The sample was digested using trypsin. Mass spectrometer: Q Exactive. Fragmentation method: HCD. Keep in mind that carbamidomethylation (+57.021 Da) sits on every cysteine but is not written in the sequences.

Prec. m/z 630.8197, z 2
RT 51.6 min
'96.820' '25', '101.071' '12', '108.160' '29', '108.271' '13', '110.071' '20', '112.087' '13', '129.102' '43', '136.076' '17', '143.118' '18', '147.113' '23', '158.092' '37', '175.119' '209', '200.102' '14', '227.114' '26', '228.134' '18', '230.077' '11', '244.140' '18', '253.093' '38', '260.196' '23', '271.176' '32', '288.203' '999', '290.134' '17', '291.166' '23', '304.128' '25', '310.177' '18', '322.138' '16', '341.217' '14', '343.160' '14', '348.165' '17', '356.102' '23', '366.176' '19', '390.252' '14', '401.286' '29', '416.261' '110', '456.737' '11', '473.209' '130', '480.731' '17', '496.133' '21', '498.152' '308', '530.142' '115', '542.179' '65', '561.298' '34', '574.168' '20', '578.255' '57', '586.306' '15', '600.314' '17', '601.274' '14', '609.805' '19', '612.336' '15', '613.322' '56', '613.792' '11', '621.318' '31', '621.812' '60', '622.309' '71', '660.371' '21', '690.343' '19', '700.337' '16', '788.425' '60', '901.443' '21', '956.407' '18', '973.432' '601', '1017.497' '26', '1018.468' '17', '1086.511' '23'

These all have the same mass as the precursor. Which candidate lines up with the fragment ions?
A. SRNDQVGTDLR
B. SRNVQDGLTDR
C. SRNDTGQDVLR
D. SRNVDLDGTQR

A

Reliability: 99%
Matched peaks:
101.07	Q immonium
112.09	R-NH3 immonium
158.09	y1-NH3
175.12	y1
227.11	b2-NH3
228.13	internal-QV
230.08	internal-ND
244.14	b2
271.18	y2-NH3
288.20	y2
343.16	internal-DQV
473.21	b4
561.30	y5
601.27	b5
621.81	p-H2O 2+
622.31	p-NH3 2+
660.37	y6
700.34	b6
788.43	y7
956.41	b9-NH3
973.43	b9
1017.50	y9
1086.51	b10